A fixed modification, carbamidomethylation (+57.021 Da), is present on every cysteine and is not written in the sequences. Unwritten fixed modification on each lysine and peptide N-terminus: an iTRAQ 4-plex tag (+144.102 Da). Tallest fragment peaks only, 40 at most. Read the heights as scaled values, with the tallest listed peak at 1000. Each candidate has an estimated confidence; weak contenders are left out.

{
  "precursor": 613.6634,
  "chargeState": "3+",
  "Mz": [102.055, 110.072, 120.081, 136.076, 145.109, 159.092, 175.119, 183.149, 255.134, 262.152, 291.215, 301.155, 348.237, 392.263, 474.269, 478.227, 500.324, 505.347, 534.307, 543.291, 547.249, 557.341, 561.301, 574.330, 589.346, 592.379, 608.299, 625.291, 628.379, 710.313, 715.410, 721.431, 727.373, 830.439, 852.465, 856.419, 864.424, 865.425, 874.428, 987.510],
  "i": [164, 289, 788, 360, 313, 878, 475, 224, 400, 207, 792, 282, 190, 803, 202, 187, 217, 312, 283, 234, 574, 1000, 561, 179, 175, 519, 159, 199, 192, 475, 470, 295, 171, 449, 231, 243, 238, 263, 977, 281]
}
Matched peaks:
291.215,y1+
392.263,y2+
505.347,y3+
592.379,y4+
852.465,y6+
474.269,b3+
561.301,b4+
874.428,b7+
987.510,b8+
543.291,b4-H2O+
727.373,b6-H2O+
856.419,b7-H2O+
102.055,imm. E
145.109,intact tag
Rank 1: ISESPSEIMESLTK
P(correct): 90%
Modifications: only the fixed ones
Formula: C73[13C]6H135N17[15N]2O28S
Monoisotopic mass: 1837.9587 Da
Precursor error: +5.3 ppm
Matched intensity: 38%
Backbone bonds with an ion: 8 of 13
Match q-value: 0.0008
From protein: E3 ubiquitin-protein ligase HUWE1 (Huwe1, Q7TMY8)
Residues: 232-245
Taxon: Mus musculus
Residues the ladder does not order: I1-E3, P5-E7, M9-E10

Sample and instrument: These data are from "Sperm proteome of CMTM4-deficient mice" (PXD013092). Material from Mus musculus was analysed. Experimental condition: material: sperm; itraq mix: Cmtm4 knockout and wild type. Protein digestion was performed with trypsin. For these measurements the instrument was Q Exactive.